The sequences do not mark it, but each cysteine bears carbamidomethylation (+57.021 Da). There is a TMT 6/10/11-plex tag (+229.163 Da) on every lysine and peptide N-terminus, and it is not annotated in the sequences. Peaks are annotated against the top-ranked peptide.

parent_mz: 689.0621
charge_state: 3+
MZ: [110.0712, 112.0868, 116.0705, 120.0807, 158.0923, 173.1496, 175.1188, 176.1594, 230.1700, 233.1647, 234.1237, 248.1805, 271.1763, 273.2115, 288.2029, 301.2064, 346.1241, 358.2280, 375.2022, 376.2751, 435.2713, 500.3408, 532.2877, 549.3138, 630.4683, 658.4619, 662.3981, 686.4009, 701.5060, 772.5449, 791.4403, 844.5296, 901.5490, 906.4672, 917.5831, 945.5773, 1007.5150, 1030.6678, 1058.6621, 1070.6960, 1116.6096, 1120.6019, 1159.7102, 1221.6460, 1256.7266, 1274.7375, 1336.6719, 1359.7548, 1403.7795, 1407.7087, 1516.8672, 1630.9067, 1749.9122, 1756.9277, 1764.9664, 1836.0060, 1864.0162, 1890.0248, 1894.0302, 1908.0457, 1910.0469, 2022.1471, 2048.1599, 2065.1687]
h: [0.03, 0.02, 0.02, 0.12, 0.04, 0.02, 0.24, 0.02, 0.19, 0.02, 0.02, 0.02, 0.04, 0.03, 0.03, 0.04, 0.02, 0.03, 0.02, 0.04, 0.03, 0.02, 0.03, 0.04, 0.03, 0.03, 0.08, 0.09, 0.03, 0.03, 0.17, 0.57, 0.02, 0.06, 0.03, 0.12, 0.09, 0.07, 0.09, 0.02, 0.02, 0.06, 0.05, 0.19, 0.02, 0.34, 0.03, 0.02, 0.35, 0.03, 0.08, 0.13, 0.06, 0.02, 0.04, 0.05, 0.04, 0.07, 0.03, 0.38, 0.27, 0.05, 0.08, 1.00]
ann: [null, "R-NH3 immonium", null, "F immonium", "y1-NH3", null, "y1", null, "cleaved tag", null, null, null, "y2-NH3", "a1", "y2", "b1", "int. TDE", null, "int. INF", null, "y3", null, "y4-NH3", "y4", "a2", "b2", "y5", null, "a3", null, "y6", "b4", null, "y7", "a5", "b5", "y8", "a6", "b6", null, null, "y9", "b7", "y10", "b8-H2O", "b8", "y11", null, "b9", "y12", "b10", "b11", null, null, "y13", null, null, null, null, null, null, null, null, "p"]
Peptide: AKADTLTDEINFLR - 99%
Modifications: only the fixed ones | Calculated mass: 2064.1621 Da | Cleavages seen: 13 of 13 | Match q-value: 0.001 | Specificity: one end was not made by the enzyme | Residues whose order the peaks leave open: none

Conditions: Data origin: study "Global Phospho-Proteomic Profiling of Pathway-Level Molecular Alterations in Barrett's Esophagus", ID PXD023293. This one is from Homo sapiens. Sample conditions: material: esophageal biopsy; multiplexed: Barrett's esophagus, paired adjacent normal and non-Barrett's control biopsies. Proteins were proteolysed with trypsin. Instrument: Q Exactive HF-X. Fragments with a clear isotope pattern were recalculated as singly charged ions.